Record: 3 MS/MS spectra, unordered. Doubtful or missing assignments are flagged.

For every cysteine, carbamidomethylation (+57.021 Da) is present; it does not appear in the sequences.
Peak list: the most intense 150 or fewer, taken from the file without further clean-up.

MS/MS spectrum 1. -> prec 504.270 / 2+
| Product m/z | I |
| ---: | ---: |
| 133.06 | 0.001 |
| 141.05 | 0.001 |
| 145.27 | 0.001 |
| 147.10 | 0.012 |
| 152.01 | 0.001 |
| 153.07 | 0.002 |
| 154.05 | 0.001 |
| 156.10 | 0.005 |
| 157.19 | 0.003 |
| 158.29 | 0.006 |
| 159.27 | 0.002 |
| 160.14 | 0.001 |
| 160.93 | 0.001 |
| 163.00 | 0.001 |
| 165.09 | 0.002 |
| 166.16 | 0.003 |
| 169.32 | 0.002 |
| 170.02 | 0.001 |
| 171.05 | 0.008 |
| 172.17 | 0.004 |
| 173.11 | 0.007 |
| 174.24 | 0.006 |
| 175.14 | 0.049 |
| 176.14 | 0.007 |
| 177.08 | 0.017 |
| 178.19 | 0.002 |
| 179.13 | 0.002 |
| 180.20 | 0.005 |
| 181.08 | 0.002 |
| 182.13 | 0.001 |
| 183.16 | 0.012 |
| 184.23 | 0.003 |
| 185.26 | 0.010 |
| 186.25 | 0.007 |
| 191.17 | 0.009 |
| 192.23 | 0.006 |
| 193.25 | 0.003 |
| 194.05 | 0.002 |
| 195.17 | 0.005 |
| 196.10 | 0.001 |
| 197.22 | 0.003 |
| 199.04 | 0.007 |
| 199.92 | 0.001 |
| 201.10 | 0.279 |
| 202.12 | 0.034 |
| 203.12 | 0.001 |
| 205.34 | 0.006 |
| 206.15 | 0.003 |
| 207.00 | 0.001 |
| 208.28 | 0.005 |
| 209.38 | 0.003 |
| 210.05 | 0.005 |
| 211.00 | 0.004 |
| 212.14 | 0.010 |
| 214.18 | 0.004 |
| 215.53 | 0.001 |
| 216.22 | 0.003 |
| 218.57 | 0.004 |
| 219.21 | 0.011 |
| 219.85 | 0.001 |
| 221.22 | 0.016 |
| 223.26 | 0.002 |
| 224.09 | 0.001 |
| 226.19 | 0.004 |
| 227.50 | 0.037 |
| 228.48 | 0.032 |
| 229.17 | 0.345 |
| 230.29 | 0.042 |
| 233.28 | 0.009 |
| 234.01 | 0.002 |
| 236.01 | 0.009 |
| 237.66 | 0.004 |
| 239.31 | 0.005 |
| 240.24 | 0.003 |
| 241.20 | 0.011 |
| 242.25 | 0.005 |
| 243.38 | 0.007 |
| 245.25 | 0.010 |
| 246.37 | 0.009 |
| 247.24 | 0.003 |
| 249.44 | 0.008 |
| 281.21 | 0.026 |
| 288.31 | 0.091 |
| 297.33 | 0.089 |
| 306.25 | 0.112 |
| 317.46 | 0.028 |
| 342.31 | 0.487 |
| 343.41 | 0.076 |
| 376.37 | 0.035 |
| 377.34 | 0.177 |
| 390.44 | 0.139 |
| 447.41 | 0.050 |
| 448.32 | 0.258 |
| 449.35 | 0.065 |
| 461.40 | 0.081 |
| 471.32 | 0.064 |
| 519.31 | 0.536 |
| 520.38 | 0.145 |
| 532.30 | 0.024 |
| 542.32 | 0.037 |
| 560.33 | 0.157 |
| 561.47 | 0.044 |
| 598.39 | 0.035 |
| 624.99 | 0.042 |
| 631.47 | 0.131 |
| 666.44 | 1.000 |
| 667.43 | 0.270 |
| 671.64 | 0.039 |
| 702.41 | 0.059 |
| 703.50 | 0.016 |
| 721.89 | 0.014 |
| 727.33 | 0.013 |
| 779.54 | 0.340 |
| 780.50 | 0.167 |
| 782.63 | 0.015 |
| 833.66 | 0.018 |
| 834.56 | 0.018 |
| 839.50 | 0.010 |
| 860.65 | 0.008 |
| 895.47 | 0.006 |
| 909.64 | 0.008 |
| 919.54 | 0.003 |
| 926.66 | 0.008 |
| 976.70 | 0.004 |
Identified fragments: nothing assigned
Suggested sequence: no reliable match

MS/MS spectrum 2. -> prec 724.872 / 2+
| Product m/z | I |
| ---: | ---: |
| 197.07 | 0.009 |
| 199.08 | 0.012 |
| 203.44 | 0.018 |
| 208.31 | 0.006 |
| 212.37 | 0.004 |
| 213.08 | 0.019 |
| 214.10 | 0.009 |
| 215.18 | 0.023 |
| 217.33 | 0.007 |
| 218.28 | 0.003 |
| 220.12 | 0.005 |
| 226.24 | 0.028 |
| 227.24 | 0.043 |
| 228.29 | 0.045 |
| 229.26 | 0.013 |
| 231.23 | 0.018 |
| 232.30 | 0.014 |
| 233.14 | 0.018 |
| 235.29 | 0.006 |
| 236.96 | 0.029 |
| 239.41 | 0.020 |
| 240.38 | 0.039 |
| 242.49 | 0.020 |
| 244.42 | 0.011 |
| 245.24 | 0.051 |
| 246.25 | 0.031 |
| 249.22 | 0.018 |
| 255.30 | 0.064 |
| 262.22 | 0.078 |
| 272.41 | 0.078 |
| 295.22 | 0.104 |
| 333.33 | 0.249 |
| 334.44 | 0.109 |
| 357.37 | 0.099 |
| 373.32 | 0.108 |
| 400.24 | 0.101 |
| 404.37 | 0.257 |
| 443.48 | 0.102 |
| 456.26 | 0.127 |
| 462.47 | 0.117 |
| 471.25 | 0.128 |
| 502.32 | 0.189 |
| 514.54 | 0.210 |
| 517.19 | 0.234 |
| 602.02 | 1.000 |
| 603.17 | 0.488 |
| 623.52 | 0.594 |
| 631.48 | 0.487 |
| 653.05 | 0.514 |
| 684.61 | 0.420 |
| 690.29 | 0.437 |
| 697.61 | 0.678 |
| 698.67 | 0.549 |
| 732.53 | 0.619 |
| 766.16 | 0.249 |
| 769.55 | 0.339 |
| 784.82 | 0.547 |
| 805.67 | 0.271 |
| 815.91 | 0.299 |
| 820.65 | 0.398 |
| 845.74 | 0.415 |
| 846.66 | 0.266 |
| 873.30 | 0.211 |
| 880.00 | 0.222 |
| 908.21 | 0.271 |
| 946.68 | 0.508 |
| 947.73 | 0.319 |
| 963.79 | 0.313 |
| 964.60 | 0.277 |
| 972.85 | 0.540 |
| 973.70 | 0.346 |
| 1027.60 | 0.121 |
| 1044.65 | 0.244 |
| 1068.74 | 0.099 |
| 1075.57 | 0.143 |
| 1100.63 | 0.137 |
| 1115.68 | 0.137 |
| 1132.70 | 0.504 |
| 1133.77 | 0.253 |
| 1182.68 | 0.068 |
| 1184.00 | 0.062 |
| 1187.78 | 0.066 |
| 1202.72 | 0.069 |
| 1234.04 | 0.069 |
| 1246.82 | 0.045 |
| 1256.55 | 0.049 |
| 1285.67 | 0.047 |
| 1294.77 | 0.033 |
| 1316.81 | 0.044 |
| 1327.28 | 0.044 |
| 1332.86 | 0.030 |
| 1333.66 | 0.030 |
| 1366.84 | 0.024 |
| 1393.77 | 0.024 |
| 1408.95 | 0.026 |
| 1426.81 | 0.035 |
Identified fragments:
y2-NH3 245.24
y2 262.22
y3 333.33
b4 373.32
y4 404.37
b5 502.32
y12(2+) 623.52
y6 631.48
y7 732.53
y8 845.74
y8 iso1 846.66
y9 946.68
y9 iso1 947.73
b10-NH3 1027.60
b10 1044.65
y10 1075.57
b11 1115.68
y11 1132.70
y11 iso1 1133.77
y13 1316.81
Suggested sequence: MAIGETLTNIAASR isolated at M+1 (prob. 0.90)
Elemental formula: C60H106N18O21S
Intensity explained: 33%

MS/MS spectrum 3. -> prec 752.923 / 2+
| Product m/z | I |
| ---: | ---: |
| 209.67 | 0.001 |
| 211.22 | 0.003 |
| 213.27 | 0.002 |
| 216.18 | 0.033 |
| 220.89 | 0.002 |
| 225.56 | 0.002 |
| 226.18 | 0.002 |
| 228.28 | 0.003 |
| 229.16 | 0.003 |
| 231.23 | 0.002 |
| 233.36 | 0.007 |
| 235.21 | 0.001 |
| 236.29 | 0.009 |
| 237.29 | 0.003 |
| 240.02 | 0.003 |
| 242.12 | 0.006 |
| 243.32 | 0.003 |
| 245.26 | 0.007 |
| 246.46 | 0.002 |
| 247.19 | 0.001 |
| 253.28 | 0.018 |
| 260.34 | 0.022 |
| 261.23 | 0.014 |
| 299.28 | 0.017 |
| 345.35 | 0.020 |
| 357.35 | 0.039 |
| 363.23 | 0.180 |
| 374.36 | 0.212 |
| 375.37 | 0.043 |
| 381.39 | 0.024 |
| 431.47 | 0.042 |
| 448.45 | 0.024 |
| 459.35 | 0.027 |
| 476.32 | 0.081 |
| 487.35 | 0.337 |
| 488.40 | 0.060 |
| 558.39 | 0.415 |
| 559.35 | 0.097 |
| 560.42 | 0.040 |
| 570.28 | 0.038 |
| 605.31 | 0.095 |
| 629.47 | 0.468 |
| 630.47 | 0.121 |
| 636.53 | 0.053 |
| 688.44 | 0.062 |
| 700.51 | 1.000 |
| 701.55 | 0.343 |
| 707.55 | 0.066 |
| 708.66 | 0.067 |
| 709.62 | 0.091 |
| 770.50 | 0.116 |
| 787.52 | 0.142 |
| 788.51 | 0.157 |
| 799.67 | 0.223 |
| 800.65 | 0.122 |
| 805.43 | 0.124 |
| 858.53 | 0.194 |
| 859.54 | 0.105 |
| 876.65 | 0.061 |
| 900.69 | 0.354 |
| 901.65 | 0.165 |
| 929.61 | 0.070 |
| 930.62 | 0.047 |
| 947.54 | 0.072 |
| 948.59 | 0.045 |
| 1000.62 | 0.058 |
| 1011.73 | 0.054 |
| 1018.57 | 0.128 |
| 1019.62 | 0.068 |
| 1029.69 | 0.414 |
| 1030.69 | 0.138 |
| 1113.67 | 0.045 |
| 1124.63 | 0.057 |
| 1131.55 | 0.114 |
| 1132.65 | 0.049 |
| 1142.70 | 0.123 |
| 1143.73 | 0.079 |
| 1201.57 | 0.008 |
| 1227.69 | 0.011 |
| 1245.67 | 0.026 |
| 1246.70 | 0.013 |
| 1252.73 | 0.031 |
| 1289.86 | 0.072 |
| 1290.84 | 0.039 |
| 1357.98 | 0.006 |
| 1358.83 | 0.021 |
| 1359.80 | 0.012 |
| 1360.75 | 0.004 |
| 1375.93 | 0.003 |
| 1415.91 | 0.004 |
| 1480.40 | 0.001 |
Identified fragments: nothing assigned
Suggested sequence: none found

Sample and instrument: The protease here was trypsin. Mass spectrometer used: LTQ Orbitrap Velos. MS2 resolution: low (0.5 m/z tolerance).